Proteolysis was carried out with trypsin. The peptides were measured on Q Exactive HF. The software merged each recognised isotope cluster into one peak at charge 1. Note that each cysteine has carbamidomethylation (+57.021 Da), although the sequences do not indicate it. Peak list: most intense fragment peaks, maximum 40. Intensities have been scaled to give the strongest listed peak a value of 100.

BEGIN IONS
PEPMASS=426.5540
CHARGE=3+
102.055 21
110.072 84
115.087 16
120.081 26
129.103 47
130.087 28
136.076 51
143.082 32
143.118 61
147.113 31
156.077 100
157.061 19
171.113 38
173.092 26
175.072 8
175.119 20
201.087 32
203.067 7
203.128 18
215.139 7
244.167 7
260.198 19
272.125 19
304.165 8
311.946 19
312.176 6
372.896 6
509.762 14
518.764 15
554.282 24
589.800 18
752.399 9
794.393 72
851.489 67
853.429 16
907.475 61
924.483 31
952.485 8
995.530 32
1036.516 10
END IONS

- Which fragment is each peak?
  y1 at 156.077; y7 at 794.393; y8 at 907.475; y9 at 1036.516; y9(2+) at 518.764; y10(2+) at 554.282; y11(2+) at 589.800; b2 at 171.113; y9-H2O(2+) at 509.762; a2 at 143.118; int. AA-CO at 115.087; int. AA at 143.082; int. AE-CO at 173.092; int. AE at 201.087; int. AAE at 272.125; imm(E) at 102.055; imm(H) at 110.072

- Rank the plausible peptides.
  VAAELGDRPNVH [strong]

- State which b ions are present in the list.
  b2.

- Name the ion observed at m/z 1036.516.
  m/z: 1036.516 | Ion: y9 | Description: the last 9 residues (ELGDRPNVH), charge 1+

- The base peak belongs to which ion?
  m/z 156.077 is y1: the last residue (H), charge 1+.

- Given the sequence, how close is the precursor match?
  Against the calculated m/z of 426.5581, the error is -9.6 ppm.